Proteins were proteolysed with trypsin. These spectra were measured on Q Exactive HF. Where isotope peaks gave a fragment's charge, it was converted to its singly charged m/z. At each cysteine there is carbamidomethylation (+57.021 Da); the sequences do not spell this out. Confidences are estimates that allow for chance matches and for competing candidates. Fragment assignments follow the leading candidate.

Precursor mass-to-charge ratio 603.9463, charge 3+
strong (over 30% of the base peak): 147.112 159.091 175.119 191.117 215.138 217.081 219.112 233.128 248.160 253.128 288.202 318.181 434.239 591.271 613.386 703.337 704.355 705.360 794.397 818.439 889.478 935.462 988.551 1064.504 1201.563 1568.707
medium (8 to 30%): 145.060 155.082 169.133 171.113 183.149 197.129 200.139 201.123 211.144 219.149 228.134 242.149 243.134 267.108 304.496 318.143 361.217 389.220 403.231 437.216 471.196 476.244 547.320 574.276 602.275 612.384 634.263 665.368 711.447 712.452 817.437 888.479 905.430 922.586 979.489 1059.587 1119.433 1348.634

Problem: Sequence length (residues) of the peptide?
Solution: 15 residues.

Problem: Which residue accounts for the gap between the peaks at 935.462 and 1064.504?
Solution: The spacing comes out at 129.042. That corresponds to glutamate (E), residue mass 129.043.

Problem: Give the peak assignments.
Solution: y1 at 147.112 | y2 at 248.160 | y3 at 434.239 | y4 at 547.320 | y7 at 935.462 | y8 at 1064.504 | y9 at 1201.563 | y10 at 1348.634 | y12 at 1568.707 | b2 at 145.060 | internal-GPY at 318.143 | internal-GFHE at 471.196 | imm W at 159.091

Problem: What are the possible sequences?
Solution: SGPYGFHEMQELWTK, 99%

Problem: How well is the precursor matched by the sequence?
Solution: Calc. m/z 603.9470, error -1.2 ppm.

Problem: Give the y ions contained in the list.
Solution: y1, y2, y3, y4, y7, y8, y9, y10 and y12.